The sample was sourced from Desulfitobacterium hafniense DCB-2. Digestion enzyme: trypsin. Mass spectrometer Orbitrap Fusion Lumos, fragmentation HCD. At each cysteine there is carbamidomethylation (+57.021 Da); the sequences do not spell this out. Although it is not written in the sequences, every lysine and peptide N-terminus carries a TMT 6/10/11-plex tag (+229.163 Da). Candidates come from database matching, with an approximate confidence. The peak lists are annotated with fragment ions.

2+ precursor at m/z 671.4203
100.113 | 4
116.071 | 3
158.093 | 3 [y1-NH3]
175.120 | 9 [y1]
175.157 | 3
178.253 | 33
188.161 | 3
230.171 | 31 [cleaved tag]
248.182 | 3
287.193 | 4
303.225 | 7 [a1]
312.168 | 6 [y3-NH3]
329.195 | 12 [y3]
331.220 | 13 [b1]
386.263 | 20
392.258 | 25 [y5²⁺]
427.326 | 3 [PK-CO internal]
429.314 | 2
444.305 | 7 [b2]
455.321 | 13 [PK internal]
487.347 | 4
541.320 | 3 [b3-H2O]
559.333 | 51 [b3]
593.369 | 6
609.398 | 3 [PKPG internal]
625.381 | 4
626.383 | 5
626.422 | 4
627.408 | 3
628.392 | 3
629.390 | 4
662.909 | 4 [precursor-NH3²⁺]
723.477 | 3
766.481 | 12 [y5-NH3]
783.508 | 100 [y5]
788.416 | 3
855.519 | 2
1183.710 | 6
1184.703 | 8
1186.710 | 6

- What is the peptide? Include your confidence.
  TLDPKPGR [90%]

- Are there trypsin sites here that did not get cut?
  None were missed.

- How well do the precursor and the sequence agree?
  +5.9 ppm, based on a calculated m/z of 671.4164.

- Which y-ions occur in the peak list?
  y1, y3 and y5.